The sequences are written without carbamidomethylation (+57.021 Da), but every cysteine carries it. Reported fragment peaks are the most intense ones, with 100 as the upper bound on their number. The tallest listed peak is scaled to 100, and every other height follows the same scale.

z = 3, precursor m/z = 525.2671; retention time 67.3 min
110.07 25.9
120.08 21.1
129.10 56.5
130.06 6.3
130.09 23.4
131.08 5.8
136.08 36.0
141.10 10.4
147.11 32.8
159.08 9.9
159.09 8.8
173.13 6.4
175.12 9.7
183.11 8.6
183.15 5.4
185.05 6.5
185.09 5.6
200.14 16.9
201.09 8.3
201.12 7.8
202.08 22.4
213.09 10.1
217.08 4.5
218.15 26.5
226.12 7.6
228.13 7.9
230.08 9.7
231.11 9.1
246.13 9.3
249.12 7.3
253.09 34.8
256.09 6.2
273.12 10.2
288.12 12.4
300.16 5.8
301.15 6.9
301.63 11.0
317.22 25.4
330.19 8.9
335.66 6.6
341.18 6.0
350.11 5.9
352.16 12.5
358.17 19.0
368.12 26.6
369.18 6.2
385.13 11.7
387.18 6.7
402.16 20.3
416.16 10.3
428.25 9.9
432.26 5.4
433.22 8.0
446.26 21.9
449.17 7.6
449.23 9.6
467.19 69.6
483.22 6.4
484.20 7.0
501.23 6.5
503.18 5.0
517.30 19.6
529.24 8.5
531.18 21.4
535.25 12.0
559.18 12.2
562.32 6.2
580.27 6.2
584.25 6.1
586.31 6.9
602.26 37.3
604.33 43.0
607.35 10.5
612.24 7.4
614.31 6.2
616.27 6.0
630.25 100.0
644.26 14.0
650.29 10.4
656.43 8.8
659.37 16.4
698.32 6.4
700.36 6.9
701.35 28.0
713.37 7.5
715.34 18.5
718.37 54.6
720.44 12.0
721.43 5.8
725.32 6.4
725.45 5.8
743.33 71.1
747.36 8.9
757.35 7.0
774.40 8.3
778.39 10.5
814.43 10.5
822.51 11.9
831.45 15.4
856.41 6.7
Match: VDHDYILNSAEVAK, confident, 99%
Elemental formula: C69H108N18O24; Calculated mass: 1572.7784 Da; Cleavages seen: 10 of 13; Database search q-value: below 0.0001; Protein match: Protein HTATIP2 (MEDL_58837, A0A8S3UWW6); Position in protein: 151-164
Annotated peaks:
147.11 → y1
218.15 → y2
317.22 → y3
446.26 → y4
604.33 → y6
718.37 → y7
831.45 → y8
352.16 → b3
467.19 → b4
630.25 → b5
743.33 → b6
856.41 → b7
129.10 → y1-H2O
130.09 → y1-NH3
200.14 → y2-H2O
201.12 → y2-NH3
428.25 → y4-H2O
700.36 → y7-H2O
701.35 → y7-NH3
814.43 → y8-NH3
449.17 → b4-H2O
612.24 → b5-H2O
725.32 → b6-H2O
602.26 → a5
715.34 → a6
131.08 → internal SA-CO
159.08 → internal SA
201.09 → internal AE
202.08 → internal NS
228.13 → internal LN
253.09 → internal DH
273.12 → internal NSA
288.12 → internal SAE
300.16 → internal AEV
368.12 → internal DHD
387.18 → internal SAEV
402.16 → internal NSAE
416.16 → internal HDY
529.24 → internal HDYI
531.18 → internal DHDY
110.07 → H immonium
136.08 → Y immonium

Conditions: The specimen is from Mytilus edulis. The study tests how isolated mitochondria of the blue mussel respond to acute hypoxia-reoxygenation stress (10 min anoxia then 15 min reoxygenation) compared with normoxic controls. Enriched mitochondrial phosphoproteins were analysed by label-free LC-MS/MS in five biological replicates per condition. Recorded for this sample: material: digestive gland mitochondria; extract: phosphoprotein enrichment; treatment: hypoxia-reoxygenation (10 min anoxia, 15 min reoxygenation). Digestion enzyme: trypsin. Data were collected on Q Exactive.